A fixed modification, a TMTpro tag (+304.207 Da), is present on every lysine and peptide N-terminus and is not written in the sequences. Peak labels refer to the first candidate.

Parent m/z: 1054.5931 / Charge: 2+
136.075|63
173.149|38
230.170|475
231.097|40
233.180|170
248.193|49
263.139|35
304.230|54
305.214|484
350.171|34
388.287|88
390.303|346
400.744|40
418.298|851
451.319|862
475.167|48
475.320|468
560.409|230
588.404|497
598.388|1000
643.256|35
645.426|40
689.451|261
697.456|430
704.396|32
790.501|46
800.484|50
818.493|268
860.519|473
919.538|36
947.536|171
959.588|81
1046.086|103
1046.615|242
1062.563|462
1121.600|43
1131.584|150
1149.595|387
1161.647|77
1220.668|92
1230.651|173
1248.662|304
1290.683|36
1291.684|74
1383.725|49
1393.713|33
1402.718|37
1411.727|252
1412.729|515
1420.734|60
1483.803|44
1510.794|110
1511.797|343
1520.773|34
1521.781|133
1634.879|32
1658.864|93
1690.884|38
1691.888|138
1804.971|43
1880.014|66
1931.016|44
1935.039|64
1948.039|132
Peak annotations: immonium Y 136.075, internal-TE 231.097, internal-VY 263.139, cleaved tag 305.214, internal-SVY 350.171, a1 390.303, b1 418.298, y1 451.319, internal-TEED 475.167, b2 475.320, a3 560.409, b3 588.404, y2 598.388, b4 689.451, y3 697.456, a5 790.501, b5-H2O 800.484, b5 818.493, y4 860.519, a6 919.538, b6 947.536, y5 959.588, precursor-NH3 2+ 1046.086, y6 1046.615, b7 1062.563, a8 1121.600, b8-H2O 1131.584, b8 1149.595, y7 1161.647, a9 1220.668, b9-H2O 1230.651, b9 1248.662, y8 1290.683, a10 1383.725, b10-H2O 1393.713, b10 1411.727, b11 1510.794, y10 1520.773, y12 1690.884
Best candidate: LGLTEEDSVYVFK
P(correct): 0.99
Modifications: only the fixed ones
Calculated monoisotopic mass: 2107.1698 Da
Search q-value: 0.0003
Protein: Calsequestrin-1 (Casq1, O09165)
Taxon: Mus musculus
Neutral mass: 2107.172 Da
Stretches of unproven order: none

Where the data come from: The sample originates from Mus musculus. The peptides result from digestion with trypsin. The measurements were made on Orbitrap Fusion Lumos.